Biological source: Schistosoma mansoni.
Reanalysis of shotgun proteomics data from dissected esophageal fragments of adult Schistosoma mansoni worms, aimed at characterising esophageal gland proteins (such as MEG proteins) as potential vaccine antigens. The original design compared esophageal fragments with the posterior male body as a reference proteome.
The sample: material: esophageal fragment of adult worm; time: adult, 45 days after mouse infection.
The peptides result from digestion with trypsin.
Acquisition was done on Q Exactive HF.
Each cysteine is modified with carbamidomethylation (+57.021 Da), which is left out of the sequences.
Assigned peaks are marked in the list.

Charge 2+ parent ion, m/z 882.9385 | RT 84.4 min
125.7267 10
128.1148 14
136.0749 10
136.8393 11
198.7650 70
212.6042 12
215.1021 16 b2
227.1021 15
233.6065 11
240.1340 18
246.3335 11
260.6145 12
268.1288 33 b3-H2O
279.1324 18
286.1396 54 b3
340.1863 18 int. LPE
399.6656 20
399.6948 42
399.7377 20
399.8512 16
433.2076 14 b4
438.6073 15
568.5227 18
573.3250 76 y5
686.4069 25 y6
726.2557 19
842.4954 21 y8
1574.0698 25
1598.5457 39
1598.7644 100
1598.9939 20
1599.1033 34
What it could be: {"[+42.0106]-ATAFETEMGVLPELSK": "fairly high, 90%"}
PTMs: acetylation on the N-terminus
Elemental formula: C78H125N17O27S
Precursor mass error: -1.5 ppm
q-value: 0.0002
Measured neutral mass: 1763.862 Da
Order taken from the database: A1-T2, E5-M8, G9-V10, P12-K16